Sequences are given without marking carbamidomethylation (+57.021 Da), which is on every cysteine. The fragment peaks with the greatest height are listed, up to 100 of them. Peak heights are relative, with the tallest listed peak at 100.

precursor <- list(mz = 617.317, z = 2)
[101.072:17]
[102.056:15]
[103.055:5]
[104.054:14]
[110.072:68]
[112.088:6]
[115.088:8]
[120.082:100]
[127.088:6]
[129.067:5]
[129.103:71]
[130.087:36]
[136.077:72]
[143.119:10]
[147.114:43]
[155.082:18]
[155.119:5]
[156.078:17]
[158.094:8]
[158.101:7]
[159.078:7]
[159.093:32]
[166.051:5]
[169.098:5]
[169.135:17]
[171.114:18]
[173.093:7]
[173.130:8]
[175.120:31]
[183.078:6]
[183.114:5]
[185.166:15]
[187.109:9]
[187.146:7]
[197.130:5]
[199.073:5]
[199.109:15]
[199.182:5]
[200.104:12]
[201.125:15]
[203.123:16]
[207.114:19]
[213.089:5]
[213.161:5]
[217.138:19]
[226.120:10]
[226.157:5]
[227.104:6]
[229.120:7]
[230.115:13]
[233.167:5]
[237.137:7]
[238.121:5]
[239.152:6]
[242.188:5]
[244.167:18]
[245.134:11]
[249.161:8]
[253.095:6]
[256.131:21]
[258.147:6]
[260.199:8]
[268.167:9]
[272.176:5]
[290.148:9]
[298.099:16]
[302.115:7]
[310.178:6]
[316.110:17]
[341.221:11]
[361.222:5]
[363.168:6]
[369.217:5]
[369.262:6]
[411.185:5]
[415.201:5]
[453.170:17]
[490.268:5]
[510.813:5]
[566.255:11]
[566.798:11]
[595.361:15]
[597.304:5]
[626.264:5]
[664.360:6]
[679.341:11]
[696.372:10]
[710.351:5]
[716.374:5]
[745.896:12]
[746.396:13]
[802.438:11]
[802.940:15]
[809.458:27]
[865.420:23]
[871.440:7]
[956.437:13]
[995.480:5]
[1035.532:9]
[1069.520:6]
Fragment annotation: 110.072 H immonium, 159.093 W immonium, 865.420 y6, 256.131 b3, 171.114 a2, 156.078 y1, 316.110 y2, 453.170 y3, 298.099 y2-H2O, 199.109 b2, 566.798 y9^2, 679.341 y5, 341.221 a4, 566.255 y4, 1035.532 y8, 268.167 int. PGI, 238.121 b3-H2O, 411.185 int. LHC, 369.217 b4
Plausible peptides:
- TPGIWLLHCH - almost certain
Elemental formula: C57H84N16O13S
Calculated mass: 1232.6124 Da
Explained intensity: 24%
Bond coverage: 9 of 9
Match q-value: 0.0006
Source protein: Ceruloplasmin (CP, P00450)
Precursor neutral mass: 1232.619 Da
Specificity: one end was not made by the enzyme

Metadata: Cleaved with trypsin. Data acquired on Q Exactive HF-X.